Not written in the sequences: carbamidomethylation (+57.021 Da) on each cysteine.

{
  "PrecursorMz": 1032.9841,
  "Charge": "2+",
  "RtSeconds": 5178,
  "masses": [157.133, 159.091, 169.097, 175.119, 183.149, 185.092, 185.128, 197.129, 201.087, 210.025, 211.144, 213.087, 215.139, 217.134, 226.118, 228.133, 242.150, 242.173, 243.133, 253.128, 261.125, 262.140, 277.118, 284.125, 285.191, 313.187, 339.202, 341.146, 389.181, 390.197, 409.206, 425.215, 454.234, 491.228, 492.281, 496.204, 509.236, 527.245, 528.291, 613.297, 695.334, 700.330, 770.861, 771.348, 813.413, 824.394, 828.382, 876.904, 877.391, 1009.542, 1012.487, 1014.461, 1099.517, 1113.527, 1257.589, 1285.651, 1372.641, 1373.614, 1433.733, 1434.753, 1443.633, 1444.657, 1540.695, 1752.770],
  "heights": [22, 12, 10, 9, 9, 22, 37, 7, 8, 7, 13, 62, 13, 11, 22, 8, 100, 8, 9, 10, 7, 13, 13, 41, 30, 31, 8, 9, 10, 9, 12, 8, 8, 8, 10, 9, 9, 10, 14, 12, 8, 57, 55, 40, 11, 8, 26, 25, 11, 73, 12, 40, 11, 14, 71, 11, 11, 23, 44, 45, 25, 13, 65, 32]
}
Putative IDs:
* LAGAPDPADGSVWQSGFFDK 99%
Chemical formula: C94H133N23O30
Monoisotopic mass: 2063.9589 Da
Error: -2.5 ppm
Backbone bonds with an ion: 14 of 19
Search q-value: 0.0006
Measured neutral mass: 2063.954 Da
Specificity: one end was not made by the enzyme
Order not fixed by the main ion series: L1-A2, P5-D6, G10-S11, G16-F17, D19-K20
Annotation: a2+ at 157.133 | W immonium at 159.091 | internal-AP at 169.097 | internal-PD-CO at 185.092 | b2+ at 185.128 | internal-PD at 213.087 | internal-GAP at 226.118 | b3+ at 242.150 | y2+ at 262.140 | internal-APD at 284.125 | a4+ at 285.191 | b4+ at 313.187 | internal-GAPD at 341.146 | y3+ at 409.206 | internal-PDPAD at 496.204 | internal-PADGSV at 527.245 | y5+ at 613.297 | y6+ at 700.330 | y14++ at 770.861 | y7+ at 828.382 | y16++ at 876.904 | y8+ at 1014.461 | y9+ at 1113.527 | y11+ at 1257.589 | y12+ at 1372.641 | y13+ at 1443.633 | y14+ at 1540.695 | y16+ at 1752.770

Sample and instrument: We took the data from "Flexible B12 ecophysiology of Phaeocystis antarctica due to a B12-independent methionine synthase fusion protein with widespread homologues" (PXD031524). This sample is of Phaeocystis antarctica origin. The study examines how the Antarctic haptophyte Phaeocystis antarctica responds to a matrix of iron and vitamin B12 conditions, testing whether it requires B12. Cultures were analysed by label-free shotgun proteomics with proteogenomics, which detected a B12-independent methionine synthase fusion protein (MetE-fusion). The proteins had been digested by trypsin. The spectra were recorded on Q Exactive.